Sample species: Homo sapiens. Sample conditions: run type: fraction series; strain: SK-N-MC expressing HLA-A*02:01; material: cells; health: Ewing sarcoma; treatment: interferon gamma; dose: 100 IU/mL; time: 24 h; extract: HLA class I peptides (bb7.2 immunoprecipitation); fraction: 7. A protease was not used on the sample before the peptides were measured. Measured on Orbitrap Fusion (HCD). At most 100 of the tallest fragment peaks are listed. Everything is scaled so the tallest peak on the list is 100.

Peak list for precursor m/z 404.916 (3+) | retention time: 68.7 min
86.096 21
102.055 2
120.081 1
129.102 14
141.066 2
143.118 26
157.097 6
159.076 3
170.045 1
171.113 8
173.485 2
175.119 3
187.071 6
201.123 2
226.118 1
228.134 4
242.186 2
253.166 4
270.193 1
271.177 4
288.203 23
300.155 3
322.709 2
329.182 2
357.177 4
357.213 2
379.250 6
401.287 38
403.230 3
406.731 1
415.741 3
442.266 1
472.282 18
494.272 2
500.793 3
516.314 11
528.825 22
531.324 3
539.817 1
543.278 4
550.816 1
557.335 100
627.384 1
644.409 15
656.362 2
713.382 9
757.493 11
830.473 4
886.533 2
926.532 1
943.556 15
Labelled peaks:
m/z 86.096: immonium L/I
m/z 102.055: immonium E
m/z 129.102: a2
m/z 143.118: internal-GI-CO
m/z 157.097: b2
m/z 159.076: internal-GE-CO
m/z 171.113: internal-GI
m/z 187.071: internal-GE
m/z 228.134: internal-GIG
m/z 242.186: a3
m/z 270.193: y2-H2O
m/z 271.177: y2-NH3
m/z 288.203: y2
m/z 300.155: internal-IGE
m/z 322.709: y5(2+)
m/z 357.177: internal-GIGE
m/z 357.213: internal-IKD
m/z 379.250: y6(2+)
m/z 401.287: y3
m/z 406.731: b8(2+)
m/z 472.282: y8(2+)
m/z 516.314: y4
m/z 528.825: y9(2+)
m/z 557.335: y10(2+)
m/z 627.384: y5-NH3
m/z 644.409: y5
m/z 757.493: y6
m/z 886.533: y7
m/z 926.532: y8-NH3
m/z 943.556: y8
Candidate: VGIGEIKDIRL (confident, 99%)
Mods: none
Elemental formula: C54H97N15O16
Monoisotopic mass: 1211.7238 Da
Bond coverage: 9 of 10
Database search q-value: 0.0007
Protein's organism: Homo sapiens